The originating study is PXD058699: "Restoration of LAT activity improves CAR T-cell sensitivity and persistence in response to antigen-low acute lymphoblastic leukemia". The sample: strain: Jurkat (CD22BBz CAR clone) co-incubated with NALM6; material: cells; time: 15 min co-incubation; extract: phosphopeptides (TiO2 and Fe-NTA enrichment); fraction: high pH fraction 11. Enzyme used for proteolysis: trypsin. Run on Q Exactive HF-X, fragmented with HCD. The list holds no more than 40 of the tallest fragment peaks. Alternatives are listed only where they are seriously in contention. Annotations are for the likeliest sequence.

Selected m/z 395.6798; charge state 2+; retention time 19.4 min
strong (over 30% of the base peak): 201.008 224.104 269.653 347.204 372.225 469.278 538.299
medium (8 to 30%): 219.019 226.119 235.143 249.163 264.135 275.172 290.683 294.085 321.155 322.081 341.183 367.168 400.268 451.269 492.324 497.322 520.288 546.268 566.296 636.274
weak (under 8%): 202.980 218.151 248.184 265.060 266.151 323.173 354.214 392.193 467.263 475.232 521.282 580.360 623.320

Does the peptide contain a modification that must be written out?
Yes, the peptide bears phosphorylation on S3.

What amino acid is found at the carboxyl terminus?
Lysine, symbol K.

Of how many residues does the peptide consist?
The peptide is 8 residues long.

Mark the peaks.
y2	218.151
y3	275.172
y4	372.225
y5	469.278
y5²⁺	235.143
y6	636.274
y7²⁺	367.168
b3	322.081
y4-H2O	354.214
y6-H3PO4	538.299
y6-H3PO4²⁺	269.653
b3-H3PO4	224.104
b4-H3PO4	321.155
b6-H3PO4	475.232
b7-H3PO4	546.268
a3	294.085
internal PGA	226.119
internal PS(ph)	265.060
internal PPGA	323.173

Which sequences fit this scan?
GPS(ph)PPGAK - 99%

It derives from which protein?
ATPase WRNIP1 (WRNIP1, Q96S55), residues 63 to 70.